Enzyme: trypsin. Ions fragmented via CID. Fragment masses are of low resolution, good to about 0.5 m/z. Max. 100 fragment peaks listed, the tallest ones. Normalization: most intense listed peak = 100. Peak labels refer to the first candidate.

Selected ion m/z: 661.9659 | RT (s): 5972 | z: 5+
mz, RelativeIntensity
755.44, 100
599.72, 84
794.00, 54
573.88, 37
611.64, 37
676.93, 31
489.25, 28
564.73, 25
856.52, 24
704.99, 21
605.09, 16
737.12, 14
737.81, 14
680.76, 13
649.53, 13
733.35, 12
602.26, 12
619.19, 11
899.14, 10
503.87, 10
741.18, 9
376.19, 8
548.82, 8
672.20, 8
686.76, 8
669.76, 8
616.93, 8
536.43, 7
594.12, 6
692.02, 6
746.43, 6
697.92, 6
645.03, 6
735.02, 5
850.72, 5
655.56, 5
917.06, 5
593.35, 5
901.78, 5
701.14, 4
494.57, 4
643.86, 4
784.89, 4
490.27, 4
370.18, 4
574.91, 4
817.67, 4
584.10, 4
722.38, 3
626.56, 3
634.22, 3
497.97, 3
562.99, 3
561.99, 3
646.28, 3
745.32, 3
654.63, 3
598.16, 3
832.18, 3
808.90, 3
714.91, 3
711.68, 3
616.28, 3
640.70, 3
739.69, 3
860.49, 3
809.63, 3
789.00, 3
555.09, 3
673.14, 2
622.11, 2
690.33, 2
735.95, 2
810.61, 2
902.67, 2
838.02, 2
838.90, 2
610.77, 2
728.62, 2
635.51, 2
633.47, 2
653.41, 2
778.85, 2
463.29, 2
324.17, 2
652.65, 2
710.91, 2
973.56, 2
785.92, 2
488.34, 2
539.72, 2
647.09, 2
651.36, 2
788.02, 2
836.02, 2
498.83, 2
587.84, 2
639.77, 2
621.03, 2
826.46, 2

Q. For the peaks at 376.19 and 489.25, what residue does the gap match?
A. Here the gap is 113.06, a match for leucine or isoleucine (L/I) with its residue mass of 113.08.

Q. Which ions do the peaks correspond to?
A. 376.19 is y1, 489.25 is y2, 490.27 is y2 isotope, 573.88 is b12 3+, 599.72 is y13 3+, 602.26 is y3, 611.64 is b13 3+, 649.53 is b14 3+, 680.76 is y9 2+, 755.44 is b10 2+, 794.00 is y11 2+, 856.52 is b19 3+, 899.14 is y13 2+

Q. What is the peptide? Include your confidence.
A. [+229.1629]-WSTIDRWPTHPLLIQC[+57.0215]FADHILK[+229.1629] (high, 99%)